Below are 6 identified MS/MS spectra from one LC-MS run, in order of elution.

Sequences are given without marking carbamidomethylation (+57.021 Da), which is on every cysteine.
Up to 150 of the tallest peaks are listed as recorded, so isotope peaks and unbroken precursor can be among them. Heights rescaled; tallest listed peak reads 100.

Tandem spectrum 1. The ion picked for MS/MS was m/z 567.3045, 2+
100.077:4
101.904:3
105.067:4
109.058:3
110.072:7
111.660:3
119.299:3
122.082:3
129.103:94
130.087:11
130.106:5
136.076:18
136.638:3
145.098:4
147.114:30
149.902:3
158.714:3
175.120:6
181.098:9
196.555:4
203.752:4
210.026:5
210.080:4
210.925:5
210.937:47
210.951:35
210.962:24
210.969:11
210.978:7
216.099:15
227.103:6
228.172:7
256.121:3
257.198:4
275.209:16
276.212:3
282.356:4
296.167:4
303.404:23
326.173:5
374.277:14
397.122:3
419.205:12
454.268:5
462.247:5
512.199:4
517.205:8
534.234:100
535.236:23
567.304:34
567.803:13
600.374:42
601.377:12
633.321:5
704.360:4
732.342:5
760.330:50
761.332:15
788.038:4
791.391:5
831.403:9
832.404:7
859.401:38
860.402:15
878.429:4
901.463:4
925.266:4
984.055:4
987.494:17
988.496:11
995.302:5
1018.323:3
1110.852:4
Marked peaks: [(147.114, "y1 +K"), (275.209, "y2 +K"), (374.277, "y3 +V"), (600.374, "y5 +PE"), (419.205, "b3 +RFD"), (534.234, "b4 +D"), (760.330, "b6 +PE"), (859.401, "b7 +V"), (987.494, "b8 +K"), (129.103, "y1-H2O"), (130.087, "y1-NH3"), (257.198, "y2-H2O"), (517.205, "b4-NH3"), (831.403, "a7"), (567.304, "prec++"), (227.103, "internal PE"), (228.172, "internal VK"), (326.173, "internal PEV"), (454.268, "internal PEVK"), (130.106, "y1-H2O isotope"), (276.212, "y2 isotope"), (535.236, "b4 isotope"), (567.803, "prec++ isotope"), (601.377, "y5 isotope"), (761.332, "b6 isotope"), (832.404, "a7 isotope"), (860.402, "b7 isotope"), (988.496, "b8 isotope")]
Possible peptides:
  RFDDPEVKK (confidence 99%)
Modifications: none | Chemical formula: C50H80N14O16 | Organism: Drosophila melanogaster

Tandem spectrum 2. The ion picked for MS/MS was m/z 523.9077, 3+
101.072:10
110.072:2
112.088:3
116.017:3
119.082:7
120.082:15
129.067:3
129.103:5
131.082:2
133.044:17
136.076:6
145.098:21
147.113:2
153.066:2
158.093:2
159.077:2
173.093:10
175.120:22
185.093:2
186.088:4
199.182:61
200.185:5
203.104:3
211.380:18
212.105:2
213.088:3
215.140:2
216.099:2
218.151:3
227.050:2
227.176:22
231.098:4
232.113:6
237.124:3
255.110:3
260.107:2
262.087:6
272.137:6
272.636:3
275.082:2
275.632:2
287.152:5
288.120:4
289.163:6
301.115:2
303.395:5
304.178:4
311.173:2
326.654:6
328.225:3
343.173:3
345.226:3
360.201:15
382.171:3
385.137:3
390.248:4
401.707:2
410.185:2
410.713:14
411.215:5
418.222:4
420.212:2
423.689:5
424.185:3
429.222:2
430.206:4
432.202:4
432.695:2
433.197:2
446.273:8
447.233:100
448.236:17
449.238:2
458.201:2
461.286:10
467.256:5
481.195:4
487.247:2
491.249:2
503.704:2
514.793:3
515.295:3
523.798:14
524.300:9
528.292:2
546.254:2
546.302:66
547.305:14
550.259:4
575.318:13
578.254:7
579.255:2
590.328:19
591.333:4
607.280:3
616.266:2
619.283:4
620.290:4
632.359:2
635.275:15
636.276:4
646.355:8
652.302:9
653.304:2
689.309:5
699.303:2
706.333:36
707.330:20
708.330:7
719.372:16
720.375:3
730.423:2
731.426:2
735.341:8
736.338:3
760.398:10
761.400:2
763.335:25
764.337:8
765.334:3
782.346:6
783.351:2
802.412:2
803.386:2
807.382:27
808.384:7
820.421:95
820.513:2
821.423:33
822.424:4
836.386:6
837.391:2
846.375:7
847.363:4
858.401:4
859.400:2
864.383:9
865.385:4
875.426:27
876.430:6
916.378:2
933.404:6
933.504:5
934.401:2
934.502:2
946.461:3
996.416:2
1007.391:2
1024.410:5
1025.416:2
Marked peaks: [(175.120, "y1 +R"), (289.163, "y2 +N"), (360.201, "y3 +A"), (447.233, "y4 +S"), (546.302, "y5 +V"), (706.333, "y6 +C"), (807.382, "y7 +T"), (304.178, "b2 +FR"), (418.222, "b3 +N"), (578.254, "b4 +C"), (635.275, "b5 +G"), (763.335, "b6 +Q"), (382.171, "b6++"), (864.383, "b7 +T"), (432.695, "b7++"), (1024.410, "b8 +C"), (158.093, "y1-NH3"), (272.137, "y2-NH3"), (343.173, "y3-NH3"), (429.222, "y4-H2O"), (430.206, "y4-NH3"), (528.292, "y5-H2O"), (689.309, "y6-NH3"), (287.152, "b2-NH3"), (846.375, "b7-H2O"), (847.363, "b7-NH3"), (423.689, "b7-H2O++"), (424.185, "b7-NH3++"), (1007.391, "b8-NH3"), (503.704, "b8-H2O++"), (550.259, "a4"), (607.280, "a5"), (735.341, "a6"), (836.386, "a7"), (996.416, "a8"), (131.082, "internal SA-CO"), (159.077, "internal SA"), (186.088, "internal GQ"), (232.113, "internal CV-CO"), (260.107, "internal CV"), (262.087, "internal TC"), (275.082, "internal NC"), (101.072, "imm(Q)"), (112.088, "imm(R-NH3)"), (120.082, "imm(F)"), (133.044, "imm(C(cam))"), (433.197, "b7++ isotope"), (448.236, "y4 isotope"), (449.238, "y4 2nd isotope"), (547.305, "y5 isotope"), (579.255, "b4 isotope"), (636.276, "b5 isotope"), (736.338, "a6 isotope"), (764.337, "b6 isotope"), (765.334, "b6 2nd isotope"), (808.384, "y7 isotope"), (837.391, "a7 isotope"), (865.385, "b7 isotope"), (1025.416, "b8 isotope")]
Possible peptides:
  FRNCGQTCVSANR (confidence 99%)
Modifications: only the fixed ones | Chemical formula: C61H100N24O21S2 | Organism: Drosophila melanogaster
Probable co-eluting peptide: LITEEASKR (2+), giving b2 227.176, b3 328.225, y3 390.248, y4 461.286, y5 590.328, y6 719.372, y7 820.421, y8 933.504

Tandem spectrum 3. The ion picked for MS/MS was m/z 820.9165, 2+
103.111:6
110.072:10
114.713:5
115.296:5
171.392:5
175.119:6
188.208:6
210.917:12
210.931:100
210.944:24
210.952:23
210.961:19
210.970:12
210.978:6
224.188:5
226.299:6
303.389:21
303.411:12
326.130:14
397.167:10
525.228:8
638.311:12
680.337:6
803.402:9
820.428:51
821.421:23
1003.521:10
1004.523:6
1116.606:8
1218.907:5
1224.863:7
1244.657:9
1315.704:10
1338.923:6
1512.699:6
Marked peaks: [(803.402, "y9"), (1003.521, "y11 +IS"), (1116.606, "y12 +I"), (1244.657, "y14 +GA"), (1315.704, "y15 +A"), (326.130, "b3 +MGH"), (397.167, "b4 +A"), (525.228, "b6 +GA"), (638.311, "b7 +I"), (110.072, "imm(H)"), (1004.523, "y11 isotope")]
Possible peptides:
  MGHAGAIISGGKGGANDK (confidence 90%)
Modifications: none | Chemical formula: C67H113N23O23S | Organism: Drosophila melanogaster

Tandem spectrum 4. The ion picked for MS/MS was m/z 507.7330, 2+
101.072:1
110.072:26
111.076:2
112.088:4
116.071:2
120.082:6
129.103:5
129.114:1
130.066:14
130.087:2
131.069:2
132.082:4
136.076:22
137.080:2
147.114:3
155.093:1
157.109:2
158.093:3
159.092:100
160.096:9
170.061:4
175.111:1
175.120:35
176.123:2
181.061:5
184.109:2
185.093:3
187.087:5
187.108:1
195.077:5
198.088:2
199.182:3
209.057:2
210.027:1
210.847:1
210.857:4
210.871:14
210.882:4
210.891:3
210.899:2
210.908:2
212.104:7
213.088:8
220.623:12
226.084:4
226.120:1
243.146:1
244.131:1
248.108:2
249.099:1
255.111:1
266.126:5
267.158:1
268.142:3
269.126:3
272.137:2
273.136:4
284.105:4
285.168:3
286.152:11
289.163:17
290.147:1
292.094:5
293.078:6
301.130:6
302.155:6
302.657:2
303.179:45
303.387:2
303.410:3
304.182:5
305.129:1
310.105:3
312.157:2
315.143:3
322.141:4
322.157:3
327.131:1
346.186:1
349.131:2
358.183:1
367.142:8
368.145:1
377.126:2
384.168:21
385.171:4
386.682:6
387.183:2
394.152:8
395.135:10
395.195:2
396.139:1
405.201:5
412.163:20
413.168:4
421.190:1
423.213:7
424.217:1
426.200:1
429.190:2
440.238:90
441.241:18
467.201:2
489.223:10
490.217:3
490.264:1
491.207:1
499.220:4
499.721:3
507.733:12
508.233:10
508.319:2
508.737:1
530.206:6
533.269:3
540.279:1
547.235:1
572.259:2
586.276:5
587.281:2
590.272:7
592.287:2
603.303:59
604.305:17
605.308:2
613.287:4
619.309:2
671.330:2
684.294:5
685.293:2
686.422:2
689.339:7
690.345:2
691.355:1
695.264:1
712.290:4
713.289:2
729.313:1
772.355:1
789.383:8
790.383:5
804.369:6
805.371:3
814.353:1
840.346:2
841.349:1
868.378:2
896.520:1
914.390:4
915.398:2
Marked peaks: [(175.120, "y1 +R"), (303.179, "y2 +Q"), (440.238, "y3 +H"), (603.303, "y4 +Y"), (302.155, "y4++"), (789.383, "y5 +W"), (395.195, "y5++"), (226.084, "b2 +[Gln->pyro-Glu]-QN"), (412.163, "b3 +W"), (712.290, "b5 +YH"), (840.346, "b6 +Q"), (157.109, "y1-H2O"), (158.093, "y1-NH3"), (285.168, "y2-H2O"), (286.152, "y2-NH3"), (423.213, "y3-NH3"), (586.276, "y4-NH3"), (772.355, "y5-NH3"), (386.682, "y5-NH3++"), (209.057, "b2-NH3"), (394.152, "b3-H2O"), (395.135, "b3-NH3"), (695.264, "b5-NH3"), (198.088, "a2"), (384.168, "a3"), (684.294, "a5"), (499.220, "prec-NH3++"), (507.733, "prec++"), (266.126, "internal HQ"), (273.136, "internal NW-CO"), (301.130, "internal NW"), (429.190, "internal YHQ"), (101.072, "imm(Q)"), (110.072, "imm(H)"), (112.088, "imm(R-NH3)"), (129.114, "imm(R)"), (136.076, "imm(Y)"), (159.092, "imm(W)"), (111.076, "imm(H) isotope"), (137.080, "imm(Y) isotope"), (160.096, "imm(W) isotope"), (176.123, "y1 isotope"), (302.657, "y4++ isotope"), (304.182, "y2 isotope"), (385.171, "a3 isotope"), (387.183, "y5-NH3++ isotope"), (396.139, "b3-NH3 isotope"), (413.168, "b3 isotope"), (424.217, "y3-NH3 isotope"), (441.241, "y3 isotope"), (499.721, "prec-NH3++ isotope"), (508.233, "prec++ isotope"), (508.737, "prec++ 2nd isotope"), (587.281, "y4-NH3 isotope"), (604.305, "y4 isotope"), (605.308, "y4 2nd isotope"), (685.293, "a5 isotope"), (713.289, "b5 isotope"), (790.383, "y5 isotope"), (841.349, "b6 isotope")]
Possible peptides:
  [Gln->pyro-Glu]-QNWYHQR (confidence 99%)
Modifications: cyclisation to pyroglutamate on the N-terminus | Chemical formula: C46H59N15O12

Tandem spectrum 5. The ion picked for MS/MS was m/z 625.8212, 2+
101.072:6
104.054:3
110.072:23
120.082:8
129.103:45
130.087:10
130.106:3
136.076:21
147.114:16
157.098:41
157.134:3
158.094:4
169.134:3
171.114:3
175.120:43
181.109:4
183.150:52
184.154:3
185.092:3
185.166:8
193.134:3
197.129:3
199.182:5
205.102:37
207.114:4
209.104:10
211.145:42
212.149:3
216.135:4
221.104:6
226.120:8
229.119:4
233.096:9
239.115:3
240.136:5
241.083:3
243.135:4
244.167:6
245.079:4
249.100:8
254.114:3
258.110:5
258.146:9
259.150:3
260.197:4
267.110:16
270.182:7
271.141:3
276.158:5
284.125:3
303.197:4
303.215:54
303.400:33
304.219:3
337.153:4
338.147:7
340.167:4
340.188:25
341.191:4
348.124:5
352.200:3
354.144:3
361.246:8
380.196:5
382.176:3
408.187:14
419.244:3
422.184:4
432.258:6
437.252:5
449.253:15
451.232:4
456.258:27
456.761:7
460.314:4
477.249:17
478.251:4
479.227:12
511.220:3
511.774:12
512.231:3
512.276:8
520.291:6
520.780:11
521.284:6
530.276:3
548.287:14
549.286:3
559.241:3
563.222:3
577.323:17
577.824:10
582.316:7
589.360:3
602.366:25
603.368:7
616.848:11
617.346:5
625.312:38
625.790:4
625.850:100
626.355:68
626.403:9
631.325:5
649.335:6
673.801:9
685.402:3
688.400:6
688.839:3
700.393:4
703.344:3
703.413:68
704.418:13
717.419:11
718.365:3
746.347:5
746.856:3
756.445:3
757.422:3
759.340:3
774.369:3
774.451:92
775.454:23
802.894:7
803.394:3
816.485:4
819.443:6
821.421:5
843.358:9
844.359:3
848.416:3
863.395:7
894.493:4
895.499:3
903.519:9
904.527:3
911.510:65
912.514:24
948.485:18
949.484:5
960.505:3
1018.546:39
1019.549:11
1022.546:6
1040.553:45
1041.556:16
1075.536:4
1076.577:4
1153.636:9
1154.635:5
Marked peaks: [(147.114, "y1 +K"), (260.197, "y2 +L"), (361.246, "y3 +T"), (460.314, "y4 +V"), (589.360, "y5 +E"), (717.419, "y6 +Q"), (816.485, "y7 +V"), (903.519, "y8 +S"), (1018.546, "y9 +D"), (233.096, "b2 +TM"), (348.124, "b3 +D"), (129.103, "y1-H2O"), (130.087, "y1-NH3"), (700.393, "y6-NH3"), (205.102, "a2"), (101.072, "imm(Q)"), (104.054, "imm(M)"), (130.106, "y1-H2O isotope"), (904.527, "y8 isotope"), (1019.549, "y9 isotope")]
Possible peptides:
  TMDSVQEVTLK (confidence 90%)
Modifications: none | Chemical formula: C52H91N13O20S | Organism: Drosophila melanogaster

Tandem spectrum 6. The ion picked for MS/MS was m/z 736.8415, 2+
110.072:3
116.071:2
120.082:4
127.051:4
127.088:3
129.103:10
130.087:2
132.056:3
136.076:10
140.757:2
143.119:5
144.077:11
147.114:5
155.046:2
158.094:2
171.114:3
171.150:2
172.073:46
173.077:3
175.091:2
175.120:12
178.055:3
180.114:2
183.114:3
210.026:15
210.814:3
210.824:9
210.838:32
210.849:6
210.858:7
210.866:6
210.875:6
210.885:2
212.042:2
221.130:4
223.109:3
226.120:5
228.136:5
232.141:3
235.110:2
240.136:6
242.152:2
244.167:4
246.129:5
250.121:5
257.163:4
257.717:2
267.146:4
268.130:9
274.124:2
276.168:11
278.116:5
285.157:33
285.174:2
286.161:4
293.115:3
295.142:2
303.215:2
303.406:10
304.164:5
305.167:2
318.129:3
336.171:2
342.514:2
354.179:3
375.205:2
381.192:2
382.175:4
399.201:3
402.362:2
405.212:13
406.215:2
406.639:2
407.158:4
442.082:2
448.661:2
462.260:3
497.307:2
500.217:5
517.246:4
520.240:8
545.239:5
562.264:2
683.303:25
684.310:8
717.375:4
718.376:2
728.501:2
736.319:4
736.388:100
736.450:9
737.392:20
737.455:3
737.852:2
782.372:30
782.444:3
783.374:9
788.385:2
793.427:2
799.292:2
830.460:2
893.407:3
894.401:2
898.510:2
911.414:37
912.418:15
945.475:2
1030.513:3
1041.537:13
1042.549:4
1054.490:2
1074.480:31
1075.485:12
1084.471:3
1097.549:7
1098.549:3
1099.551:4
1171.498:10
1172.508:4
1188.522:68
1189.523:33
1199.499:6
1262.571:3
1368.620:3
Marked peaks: [(175.120, "y1 +R"), (276.168, "y2 +T"), (405.212, "y3 +E"), (520.240, "y4 +D"), (683.303, "y5 +Y"), (782.372, "y6 +V"), (911.414, "y7 +E"), (1074.480, "y8 +Y"), (1188.522, "y9 +N"), (172.073, "b2 +NG"), (285.157, "b3 +I"), (399.201, "b4 +N"), (562.264, "b5 +Y"), (158.094, "y1-NH3"), (893.407, "y7-H2O"), (1171.498, "y9-NH3"), (155.046, "b2-NH3"), (267.146, "b3-H2O"), (268.130, "b3-NH3"), (381.192, "b4-H2O"), (382.175, "b4-NH3"), (545.239, "b5-NH3"), (144.077, "a2"), (257.163, "a3"), (143.119, "internal GI-CO"), (171.114, "internal GI"), (228.136, "internal IN"), (250.121, "internal NY-CO"), (278.116, "internal NY"), (293.115, "internal YE"), (407.158, "internal NYE"), (136.076, "imm(Y)"), (173.077, "b2 isotope"), (286.161, "b3 isotope"), (406.215, "y3 isotope"), (684.310, "y5 isotope"), (783.374, "y6 isotope"), (912.418, "y7 isotope"), (1075.485, "y8 isotope"), (1172.508, "y9-NH3 isotope"), (1189.523, "y9 isotope")]
Possible peptides:
  NGINYEVYDETR (confidence 99%)
Modifications: none | Chemical formula: C63H93N17O24

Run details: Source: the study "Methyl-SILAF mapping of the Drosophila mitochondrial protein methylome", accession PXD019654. The sample derives from Drosophila melanogaster. Cleavage enzyme: trypsin. For these spectra the fragmentation method was HCD.